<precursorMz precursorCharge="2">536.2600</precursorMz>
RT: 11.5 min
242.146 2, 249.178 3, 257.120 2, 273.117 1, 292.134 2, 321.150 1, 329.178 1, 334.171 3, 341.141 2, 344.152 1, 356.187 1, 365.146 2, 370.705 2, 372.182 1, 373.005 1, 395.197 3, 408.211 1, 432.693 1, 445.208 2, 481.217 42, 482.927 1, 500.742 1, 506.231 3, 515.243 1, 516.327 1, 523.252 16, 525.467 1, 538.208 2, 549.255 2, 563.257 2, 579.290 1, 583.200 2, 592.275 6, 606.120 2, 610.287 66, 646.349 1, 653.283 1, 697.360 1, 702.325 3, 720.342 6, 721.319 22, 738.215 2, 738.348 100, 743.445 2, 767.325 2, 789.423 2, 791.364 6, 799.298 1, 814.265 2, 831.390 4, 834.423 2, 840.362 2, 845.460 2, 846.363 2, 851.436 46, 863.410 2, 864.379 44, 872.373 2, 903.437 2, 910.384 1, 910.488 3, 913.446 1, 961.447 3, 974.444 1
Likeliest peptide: GYIQSQGYR [0.99]
Elemental formula: C47H70N14O15
Precursor mass error: -8.4 ppm
Explained intensity: 63%
Bond coverage: 5 of 8
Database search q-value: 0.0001
Protein: 1,3-beta-glucanosyltransferase (PDIGIT_LOCUS15504, A0A9W4UVM2)
Protein positions: 193-201
Observed mass: 1070.505 Da
Order not shown by the fragments: G1-Y2, G7-R9
Marked peaks: {"y6": 738.348, "y5": 610.287, "y7": 851.436, "y6-17": 721.319, "y4": 523.252, "y6-18": 720.342, "y5-18": 592.275, "y3": 395.197, "b3": 334.171, "y4-17": 506.231, "b4-17": 445.208, "int. IQ": 242.146, "y7-17": 834.423, "b5": 549.255, "int. QSQ": 344.152, "int. SQG": 273.117, "y2-17": 321.150, "int. IQS": 329.178}

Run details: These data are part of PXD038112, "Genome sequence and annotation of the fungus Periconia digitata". Organism(s): Periconia digitata. Sample details: strain: Y3 (CNCM I-4278); material: mycelium. The peptides result from digestion with trypsin. Note that the instrument was timsTOF Pro.